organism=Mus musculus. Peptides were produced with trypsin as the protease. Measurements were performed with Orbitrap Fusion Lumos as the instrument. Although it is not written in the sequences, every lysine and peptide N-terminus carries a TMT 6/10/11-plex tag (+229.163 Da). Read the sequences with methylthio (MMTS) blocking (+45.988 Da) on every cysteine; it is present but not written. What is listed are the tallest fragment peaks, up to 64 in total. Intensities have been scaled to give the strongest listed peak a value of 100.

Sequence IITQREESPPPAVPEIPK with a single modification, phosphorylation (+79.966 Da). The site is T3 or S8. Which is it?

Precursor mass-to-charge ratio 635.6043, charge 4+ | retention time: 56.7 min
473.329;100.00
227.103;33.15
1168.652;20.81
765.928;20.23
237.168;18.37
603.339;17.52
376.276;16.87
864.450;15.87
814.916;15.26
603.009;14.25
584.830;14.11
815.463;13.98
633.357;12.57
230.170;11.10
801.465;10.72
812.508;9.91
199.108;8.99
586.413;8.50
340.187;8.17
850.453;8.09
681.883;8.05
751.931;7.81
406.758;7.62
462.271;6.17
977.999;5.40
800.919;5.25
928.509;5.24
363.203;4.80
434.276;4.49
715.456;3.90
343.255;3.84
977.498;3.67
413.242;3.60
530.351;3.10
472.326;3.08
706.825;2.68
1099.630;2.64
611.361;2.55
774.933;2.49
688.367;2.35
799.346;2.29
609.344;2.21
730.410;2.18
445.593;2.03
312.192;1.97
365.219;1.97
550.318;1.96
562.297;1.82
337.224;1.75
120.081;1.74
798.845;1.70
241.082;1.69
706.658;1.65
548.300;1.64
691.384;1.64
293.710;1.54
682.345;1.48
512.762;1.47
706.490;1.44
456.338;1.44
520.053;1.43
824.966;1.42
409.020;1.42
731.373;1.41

The evidence from b7²⁺ at 550.318 and b7 at 1099.630 fits S8 and not T3. The modification is located at S8, i.e. IITQREES[Phospho]PPPAVPEIPK.

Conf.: very strong, 99%
Marked peaks: 199.108 int PE-CO, 227.103 int PE, 230.170 cleaved tag, 237.168 y2²⁺, 293.710 y3²⁺, 340.187 int PEI, 343.255 b1, 363.203 int PPPA, 365.219 int PPAV, 376.276 y1, 406.758 y5²⁺, 456.338 b2, 462.271 int PPPAV, 473.329 y2, 550.318 b7²⁺, 584.830 b8-H3PO4²⁺, 586.413 y3, 633.357 b9-H3PO4²⁺, 681.883 b10-H3PO4²⁺, 682.345 b9²⁺, 715.456 y4, 730.410 b11-H3PO4²⁺, 765.928 b12-H3PO4²⁺, 812.508 y5, 814.916 b12²⁺, 815.463 b13-H3PO4²⁺, 864.450 b13²⁺, 928.509 b15-H3PO4²⁺, 977.498 b15²⁺, 977.999 b15²⁺ 13C, 1099.630 b7, 1168.652 b8-H3PO4